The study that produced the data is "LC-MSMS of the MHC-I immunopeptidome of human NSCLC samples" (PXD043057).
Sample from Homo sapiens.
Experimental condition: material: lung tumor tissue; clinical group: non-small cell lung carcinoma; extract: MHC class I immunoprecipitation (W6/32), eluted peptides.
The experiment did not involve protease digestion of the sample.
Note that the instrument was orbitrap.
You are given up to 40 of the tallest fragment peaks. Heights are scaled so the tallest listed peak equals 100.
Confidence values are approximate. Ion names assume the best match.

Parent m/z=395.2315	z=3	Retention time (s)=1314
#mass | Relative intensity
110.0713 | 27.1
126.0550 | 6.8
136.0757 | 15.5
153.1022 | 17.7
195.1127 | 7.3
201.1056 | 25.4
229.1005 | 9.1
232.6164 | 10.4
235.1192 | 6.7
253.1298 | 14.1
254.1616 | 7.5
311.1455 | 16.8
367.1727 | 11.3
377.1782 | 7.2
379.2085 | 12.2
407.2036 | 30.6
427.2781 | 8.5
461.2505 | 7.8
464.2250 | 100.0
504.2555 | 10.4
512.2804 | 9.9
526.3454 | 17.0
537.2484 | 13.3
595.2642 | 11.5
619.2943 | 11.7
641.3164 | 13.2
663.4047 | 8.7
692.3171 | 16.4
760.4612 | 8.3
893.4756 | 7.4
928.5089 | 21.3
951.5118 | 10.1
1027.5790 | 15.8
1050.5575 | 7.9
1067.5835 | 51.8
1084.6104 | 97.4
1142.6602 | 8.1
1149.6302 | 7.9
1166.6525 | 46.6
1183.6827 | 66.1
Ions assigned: 1027.5790 (y8+), 407.2036 (b3+ +RSY), 504.2555 (b4+ +P), 641.3164 (b5+ +H), 526.3454 (y4-NH3+), 663.4047 (y5-NH3+), 760.4612 (y6-NH3+), 893.4756 (b7-NH3+), 379.2085 (a3+), 1183.6827 (prec+), 110.0713 (H immonium), 136.0757 (Y immonium)
Putative IDs: {"RSYPHLRRV": "99%"}
Elemental formula: C52H86N20O12; Calculated mass: 1182.6734 Da; Explained intensity: 29%; Bond coverage: 4 of 8; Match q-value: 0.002; Species: Homo sapiens
Probably co-isolated: PPMPGGPH [z=2] - 195.1127 (b2+), 253.1298 (y2+), 367.1727 (y4+), 464.2250 (y5+), 537.2484 (b6+), 595.2642 (y6+), 692.3171 (y7+)